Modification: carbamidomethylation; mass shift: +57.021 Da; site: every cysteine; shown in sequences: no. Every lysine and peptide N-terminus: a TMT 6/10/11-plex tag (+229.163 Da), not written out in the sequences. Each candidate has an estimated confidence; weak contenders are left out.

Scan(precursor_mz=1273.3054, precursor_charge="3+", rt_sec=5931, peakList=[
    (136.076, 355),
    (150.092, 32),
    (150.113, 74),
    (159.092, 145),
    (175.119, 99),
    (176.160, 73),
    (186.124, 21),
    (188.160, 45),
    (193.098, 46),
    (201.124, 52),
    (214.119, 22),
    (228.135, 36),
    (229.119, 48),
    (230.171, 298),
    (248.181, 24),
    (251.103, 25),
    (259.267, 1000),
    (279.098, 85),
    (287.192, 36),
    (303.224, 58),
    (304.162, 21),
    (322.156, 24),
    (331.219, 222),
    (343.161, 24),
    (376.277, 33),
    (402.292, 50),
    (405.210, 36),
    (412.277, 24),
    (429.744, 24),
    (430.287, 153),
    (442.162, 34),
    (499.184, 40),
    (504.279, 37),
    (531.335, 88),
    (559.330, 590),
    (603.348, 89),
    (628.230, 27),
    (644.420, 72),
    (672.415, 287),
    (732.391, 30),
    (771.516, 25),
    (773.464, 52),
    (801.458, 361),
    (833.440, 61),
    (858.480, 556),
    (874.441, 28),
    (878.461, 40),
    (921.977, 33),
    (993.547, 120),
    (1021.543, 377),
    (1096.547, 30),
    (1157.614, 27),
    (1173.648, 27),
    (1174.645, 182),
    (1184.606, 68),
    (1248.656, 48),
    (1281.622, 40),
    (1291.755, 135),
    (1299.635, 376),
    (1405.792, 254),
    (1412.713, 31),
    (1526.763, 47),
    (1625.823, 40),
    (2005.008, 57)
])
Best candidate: TVEIEGYYDINVWYSYADN(deam)TKTEVVTER with an M+1 precursor
Certainty: 0.90
Competing matches: n/a
Mods: deamidation on N19
Calculated mass: 3815.8824 Da
Share of listed intensity explained: 72%
From protein: Spore coat protein E (cotE, P14016)
Neutral mass: 3816.894 Da (M+1 peak)
Peak identities: 136.076 (imm Y), 159.092 (imm W), 175.119 (y1), 186.124 (NV-CO internal), 201.124 (VT internal), 214.119 (NV internal), 228.135 (IN internal), 229.119 (VE internal), 230.171 (intact tag), 251.103 (YS internal), 279.098 (YD internal), 303.224 (a1), 304.162 (y2), 331.219 (b1), 343.161 (DIN internal), 402.292 (a2), 405.210 (y3), 412.277 (b2-H2O), 430.287 (b2), 442.162 (YYD internal), 499.184 (GYYD internal), 504.279 (y4), 531.335 (a3), 559.330 (b3), 603.348 (y5), 644.420 (a4), 672.415 (b4), 732.391 (y6), 773.464 (a5), 801.458 (b5), 833.440 (y7), 858.480 (b6), 878.461 (y13²⁺), 921.977 (y14²⁺), 993.547 (a7), 1021.543 (b7), 1096.547 (y16²⁺), 1184.606 (b8), 1281.622 (b9-H2O), 1291.755 (y9), 1299.635 (b9), 1412.713 (b10), 1526.763 (b11), 1625.823 (b12)

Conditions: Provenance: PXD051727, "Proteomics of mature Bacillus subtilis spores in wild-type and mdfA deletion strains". The sample was sourced from Bacillus subtilis PY79. Conditions of this sample: strain: PY79; material: mature spores; extract: high pH reversed-phase peptide fraction; fraction: 4. The peptides result from digestion with trypsin. The mass spectrometer used for acquisition was Orbitrap Fusion.